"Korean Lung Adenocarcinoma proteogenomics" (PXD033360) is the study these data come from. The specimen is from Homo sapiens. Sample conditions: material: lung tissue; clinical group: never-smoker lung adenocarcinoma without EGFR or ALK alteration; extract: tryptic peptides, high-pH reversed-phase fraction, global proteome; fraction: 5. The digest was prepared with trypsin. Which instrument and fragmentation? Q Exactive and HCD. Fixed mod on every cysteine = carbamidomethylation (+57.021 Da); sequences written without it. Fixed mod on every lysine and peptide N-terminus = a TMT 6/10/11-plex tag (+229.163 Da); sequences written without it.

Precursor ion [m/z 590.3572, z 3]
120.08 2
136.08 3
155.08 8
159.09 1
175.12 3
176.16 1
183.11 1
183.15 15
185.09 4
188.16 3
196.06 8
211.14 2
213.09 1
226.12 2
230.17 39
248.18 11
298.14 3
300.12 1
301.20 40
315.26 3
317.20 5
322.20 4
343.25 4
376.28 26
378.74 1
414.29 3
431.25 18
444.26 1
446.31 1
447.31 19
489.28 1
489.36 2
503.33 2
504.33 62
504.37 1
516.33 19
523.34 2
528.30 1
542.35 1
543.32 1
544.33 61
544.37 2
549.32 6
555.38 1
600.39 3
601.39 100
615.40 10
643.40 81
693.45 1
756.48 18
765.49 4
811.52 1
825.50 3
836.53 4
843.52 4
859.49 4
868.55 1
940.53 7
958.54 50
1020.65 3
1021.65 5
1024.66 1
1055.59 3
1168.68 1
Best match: SNLVISDPIPGAK
Assignment confidence: 99%
Chemical formula: C74[13C]8H139N17[15N]2O23
Matched intensity: 85%
Backbone bonds with an ion: 12 of 12
Protein: BAR/IMD domain-containing adapter protein 2 (BAIAP2, Q9UQB8)
Protein positions: 263-275
Neutral mass: 1768.050 Da
Peak labels: {"y1": 376.28, "y2": 447.31, "y3": 504.33, "y4": 601.39, "y4(2+)": 301.20, "y6": 811.52, "b1": 317.20, "b2": 431.25, "b3": 544.33, "b4": 643.40, "b5": 756.48, "b6": 843.52, "b7": 958.54, "b8": 1055.59, "b9": 1168.68, "b6-H2O": 825.50, "b7-H2O": 940.53, "a3": 516.33, "a4": 615.40, "internal-PG": 155.08, "internal-PI-CO": 183.15, "internal-DP-CO": 185.09, "internal-PI": 211.14, "internal-DP": 213.09, "internal-PGA": 226.12, "internal-SDP": 300.12, "intact tag": 230.17}